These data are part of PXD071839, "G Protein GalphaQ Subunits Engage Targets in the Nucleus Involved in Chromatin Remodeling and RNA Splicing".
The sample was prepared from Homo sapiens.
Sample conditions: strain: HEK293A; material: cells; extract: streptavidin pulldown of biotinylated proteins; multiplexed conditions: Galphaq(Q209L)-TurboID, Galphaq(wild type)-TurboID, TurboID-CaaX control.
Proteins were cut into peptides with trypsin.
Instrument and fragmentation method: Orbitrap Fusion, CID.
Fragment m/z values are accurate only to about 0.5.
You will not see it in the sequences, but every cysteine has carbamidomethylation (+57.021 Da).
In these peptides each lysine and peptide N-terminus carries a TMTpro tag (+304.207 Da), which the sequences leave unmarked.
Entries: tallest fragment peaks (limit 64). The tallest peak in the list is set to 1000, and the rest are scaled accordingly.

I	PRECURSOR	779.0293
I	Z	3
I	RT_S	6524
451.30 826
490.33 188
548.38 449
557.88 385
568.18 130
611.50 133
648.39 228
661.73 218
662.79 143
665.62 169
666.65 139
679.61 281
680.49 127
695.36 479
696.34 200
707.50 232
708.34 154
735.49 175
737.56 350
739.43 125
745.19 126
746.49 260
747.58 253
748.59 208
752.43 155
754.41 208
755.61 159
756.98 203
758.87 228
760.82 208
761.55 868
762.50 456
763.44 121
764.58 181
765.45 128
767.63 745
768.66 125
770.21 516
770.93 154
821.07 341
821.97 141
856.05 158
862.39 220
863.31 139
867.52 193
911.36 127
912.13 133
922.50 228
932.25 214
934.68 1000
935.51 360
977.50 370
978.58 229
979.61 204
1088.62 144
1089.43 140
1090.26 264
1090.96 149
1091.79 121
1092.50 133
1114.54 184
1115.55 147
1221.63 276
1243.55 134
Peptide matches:
1. DCDVQGLEHDMEEINAR (confidence 0.99)
Modifications: only the fixed ones; Formula: C88[13C]7H152N26[15N]2O36S2; Theoretical neutral mass: 2334.0541 Da; Mass error: +5.1 ppm; Cleavages seen: 8 of 16; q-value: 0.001; From protein: Microtubule-actin cross-linking factor 1, isoforms 6/7 (MACF1, O94854); Species: Homo sapiens; Residues the ladder does not order: D1-D3, V4-Q5, G6-L7, M11-E12, I14-R17
Interpreted peaks:
ion	m/z
y7	862.39
y8	977.50
y9	1114.54
y9++	557.88
y10	1243.55
y12++	707.50
y14++	821.07
b3	695.36
b5	922.50
b7	1092.50
b8	1221.63
b8++	611.50
b10++	737.56
b12++	867.52
b13++	932.25
b3 isotope	696.34
y7 isotope	863.31
y8 isotope	978.58
y9 isotope	1115.55